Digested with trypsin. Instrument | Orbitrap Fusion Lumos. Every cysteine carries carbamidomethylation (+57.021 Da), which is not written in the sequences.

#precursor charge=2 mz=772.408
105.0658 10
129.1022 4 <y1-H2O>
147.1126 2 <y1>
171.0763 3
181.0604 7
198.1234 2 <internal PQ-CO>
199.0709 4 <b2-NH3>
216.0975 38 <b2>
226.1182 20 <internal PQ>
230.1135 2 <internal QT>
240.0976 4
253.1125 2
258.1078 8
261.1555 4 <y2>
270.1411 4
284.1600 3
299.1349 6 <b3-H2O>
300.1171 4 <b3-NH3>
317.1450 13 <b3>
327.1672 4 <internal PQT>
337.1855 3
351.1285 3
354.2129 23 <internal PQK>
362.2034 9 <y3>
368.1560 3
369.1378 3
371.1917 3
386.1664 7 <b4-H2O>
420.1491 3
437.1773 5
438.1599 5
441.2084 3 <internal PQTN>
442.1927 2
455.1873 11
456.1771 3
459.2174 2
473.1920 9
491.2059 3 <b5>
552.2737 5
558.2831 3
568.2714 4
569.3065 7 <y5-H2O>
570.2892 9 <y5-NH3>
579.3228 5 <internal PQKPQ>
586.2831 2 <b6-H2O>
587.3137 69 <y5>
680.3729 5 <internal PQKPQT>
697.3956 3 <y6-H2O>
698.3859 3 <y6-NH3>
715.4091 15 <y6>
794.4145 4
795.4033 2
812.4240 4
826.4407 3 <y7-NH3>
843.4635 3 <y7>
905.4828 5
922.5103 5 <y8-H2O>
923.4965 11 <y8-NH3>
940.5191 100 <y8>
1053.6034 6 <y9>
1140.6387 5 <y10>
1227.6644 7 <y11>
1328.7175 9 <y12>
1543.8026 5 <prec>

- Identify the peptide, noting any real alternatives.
  SQTSSIPQKPQTNK, probability 99%

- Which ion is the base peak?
  The ion y8 accounts for m/z 940.5191: the last 8 residues (PQKPQTNK), charge 1+.

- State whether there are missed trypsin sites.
  Missed cleavages: none.

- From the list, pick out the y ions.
  y1, y2, y3, y5, y6, y7, y8, y9, y10, y11 and y12.

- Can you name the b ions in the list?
  b2, b3 and b5.